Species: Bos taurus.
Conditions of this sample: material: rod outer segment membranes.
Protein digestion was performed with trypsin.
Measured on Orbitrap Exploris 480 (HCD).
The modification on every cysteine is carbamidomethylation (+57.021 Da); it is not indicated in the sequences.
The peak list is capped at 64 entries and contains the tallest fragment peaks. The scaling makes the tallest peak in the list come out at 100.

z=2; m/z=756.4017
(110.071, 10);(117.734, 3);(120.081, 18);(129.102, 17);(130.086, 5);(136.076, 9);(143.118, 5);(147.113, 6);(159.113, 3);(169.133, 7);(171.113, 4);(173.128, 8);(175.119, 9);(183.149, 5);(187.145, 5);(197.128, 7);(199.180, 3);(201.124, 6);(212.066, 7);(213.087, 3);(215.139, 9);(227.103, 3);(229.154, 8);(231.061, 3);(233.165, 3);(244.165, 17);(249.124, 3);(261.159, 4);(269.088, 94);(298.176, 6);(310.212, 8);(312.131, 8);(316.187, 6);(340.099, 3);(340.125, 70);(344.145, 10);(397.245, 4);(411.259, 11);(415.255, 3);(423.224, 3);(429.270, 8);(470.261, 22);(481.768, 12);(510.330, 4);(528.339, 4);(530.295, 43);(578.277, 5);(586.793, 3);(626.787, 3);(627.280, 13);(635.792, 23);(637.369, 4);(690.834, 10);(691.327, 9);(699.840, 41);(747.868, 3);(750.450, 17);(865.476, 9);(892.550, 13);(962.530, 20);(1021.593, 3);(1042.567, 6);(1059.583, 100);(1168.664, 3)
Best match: DDIFEPVLIPEPK (0.80)
Observed mass: 1510.789 Da
Matched peaks: 470.261: y4+; 120.081: Imm-F; 244.165: y2+; 129.102: y1-H2O+; 892.550: y8+; 344.145: b3+; 147.113: y1+; 130.086: y1-NH3+; 231.061: b2+; 1021.593: y9+; 1168.664: y10+